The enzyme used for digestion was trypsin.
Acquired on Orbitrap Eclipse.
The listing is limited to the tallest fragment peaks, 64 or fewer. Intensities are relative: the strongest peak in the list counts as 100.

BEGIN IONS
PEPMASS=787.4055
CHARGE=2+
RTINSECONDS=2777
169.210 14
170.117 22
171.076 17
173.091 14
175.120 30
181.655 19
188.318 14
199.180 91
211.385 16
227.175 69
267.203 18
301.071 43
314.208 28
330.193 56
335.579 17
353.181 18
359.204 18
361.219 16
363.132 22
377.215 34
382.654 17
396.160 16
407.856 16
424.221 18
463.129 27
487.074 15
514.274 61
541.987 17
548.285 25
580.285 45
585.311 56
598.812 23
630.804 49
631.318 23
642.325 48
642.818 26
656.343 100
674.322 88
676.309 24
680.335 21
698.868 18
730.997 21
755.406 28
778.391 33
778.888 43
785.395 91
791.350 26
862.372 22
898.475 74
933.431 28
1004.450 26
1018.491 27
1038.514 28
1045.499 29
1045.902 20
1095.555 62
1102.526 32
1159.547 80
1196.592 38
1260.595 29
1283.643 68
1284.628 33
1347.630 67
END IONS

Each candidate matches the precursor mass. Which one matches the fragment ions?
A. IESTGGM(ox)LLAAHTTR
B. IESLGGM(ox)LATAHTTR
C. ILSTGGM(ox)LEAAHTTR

Answer: C (ILSTGGM(ox)LEAAHTTR). Match counts for b and y ions: 5 for A, 4 for B and 17 for C.

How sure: 0.99
Fragment matches: y1 175.12, a2 199.18, b2 227.18, b3 314.21, y3-H2O 359.20, int(TGGM(ox)) 363.13, y3 377.22, y4 514.27, y11-CH4SO++ 548.29, y11++ 580.29, y5 585.31, y12++ 630.80, y13-CH4SO++ 642.33, y6 656.34, y13++ 674.32, parent-CH4SO++ 755.41, parent-H2O++ 778.39, parent-NH3++ 778.89, y7 785.40, y8 898.48, y9 1045.50, y11-CH4SO 1095.56, y10 1102.53, y11 1159.55, y12 1260.60, y13-CH4SO 1283.64, y13 1347.63